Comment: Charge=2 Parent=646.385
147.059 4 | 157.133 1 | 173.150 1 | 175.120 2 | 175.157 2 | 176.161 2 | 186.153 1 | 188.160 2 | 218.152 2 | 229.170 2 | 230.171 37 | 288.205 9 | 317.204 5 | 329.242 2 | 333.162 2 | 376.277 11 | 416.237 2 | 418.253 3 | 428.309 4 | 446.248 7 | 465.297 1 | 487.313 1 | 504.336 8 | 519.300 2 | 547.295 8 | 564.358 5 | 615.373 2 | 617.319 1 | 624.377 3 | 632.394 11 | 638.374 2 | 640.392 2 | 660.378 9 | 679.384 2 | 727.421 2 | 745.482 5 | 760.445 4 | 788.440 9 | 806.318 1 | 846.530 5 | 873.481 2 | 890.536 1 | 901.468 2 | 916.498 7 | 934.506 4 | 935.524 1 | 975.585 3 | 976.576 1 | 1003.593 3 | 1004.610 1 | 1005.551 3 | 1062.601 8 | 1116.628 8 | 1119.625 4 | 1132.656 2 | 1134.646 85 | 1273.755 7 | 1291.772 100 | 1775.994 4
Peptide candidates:
1. (+229.16)-SETLQQK(+229.16) (very strong)
Formula: C50[13C]8H100N12[15N]2O18 | Theoretical neutral mass: 1290.7549 Da | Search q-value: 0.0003 | Taxon: Mus musculus | Precursor neutral mass: 1290.755 Da | Order not fixed by the main ion series: none
Annotation: y1 376.277, y2 504.336, y3 632.394, y4 745.482, y5 846.530, b1 317.204, b2 446.248, b3 547.295, b4 660.378, b5 788.440, b6 916.498, y2-NH3 487.313, y3-NH3 615.373, a2 418.253, a3 519.300, a5 760.445, precursor 1291.772, intact tag 230.171

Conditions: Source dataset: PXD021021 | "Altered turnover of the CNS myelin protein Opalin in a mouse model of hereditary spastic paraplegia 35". Organism(s): Mus musculus. Recorded for this sample: material: brain myelin; mixed conditions: wild type and FA2H knockout at 6, 13 and 17 months. Enzymatic digestion was performed using trypsin. The instrument in this experiment was LTQ Orbitrap Velos. Where isotope peaks gave a fragment's charge, it was converted to its singly charged m/z.